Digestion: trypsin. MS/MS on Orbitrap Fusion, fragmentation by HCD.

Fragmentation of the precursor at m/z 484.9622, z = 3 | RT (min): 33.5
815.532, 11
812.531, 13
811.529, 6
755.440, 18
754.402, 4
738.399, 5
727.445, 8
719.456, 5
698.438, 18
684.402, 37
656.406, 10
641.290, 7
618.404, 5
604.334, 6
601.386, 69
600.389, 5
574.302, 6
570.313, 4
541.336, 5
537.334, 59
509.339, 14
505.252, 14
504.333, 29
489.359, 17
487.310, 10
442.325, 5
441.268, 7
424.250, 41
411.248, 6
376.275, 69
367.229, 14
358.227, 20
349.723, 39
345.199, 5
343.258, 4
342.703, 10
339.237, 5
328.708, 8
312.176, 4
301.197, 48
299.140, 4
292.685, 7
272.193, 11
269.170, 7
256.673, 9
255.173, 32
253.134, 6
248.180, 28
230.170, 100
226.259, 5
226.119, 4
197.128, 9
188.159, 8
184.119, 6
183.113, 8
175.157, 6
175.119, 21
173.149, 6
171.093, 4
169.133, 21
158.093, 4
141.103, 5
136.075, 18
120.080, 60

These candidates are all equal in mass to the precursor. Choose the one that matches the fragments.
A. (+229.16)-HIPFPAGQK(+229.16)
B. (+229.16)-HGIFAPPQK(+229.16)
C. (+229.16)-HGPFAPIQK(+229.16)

Choice B ((+229.16)-HGIFAPPQK(+229.16)). In terms of matched b and y ions, the counts are 5 for A, 14 for B and 5 for C.

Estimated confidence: 99%
Labelled peaks:
- 120.080: imm(F)
- 184.119: b1^2+
- 226.119: internal PQ
- 230.170: whole tag
- 269.170: b3^2+
- 292.685: y3-NH3^2+
- 301.197: y3^2+
- 339.237: a1
- 342.703: b4^2+
- 349.723: y4^2+
- 367.229: b1
- 376.275: y1
- 424.250: b2
- 487.310: y2-NH3
- 504.333: y2
- 509.339: a3
- 537.334: b3
- 601.386: y3
- 656.406: a4
- 684.402: b4
- 698.438: y4
- 727.445: a5
- 755.440: b5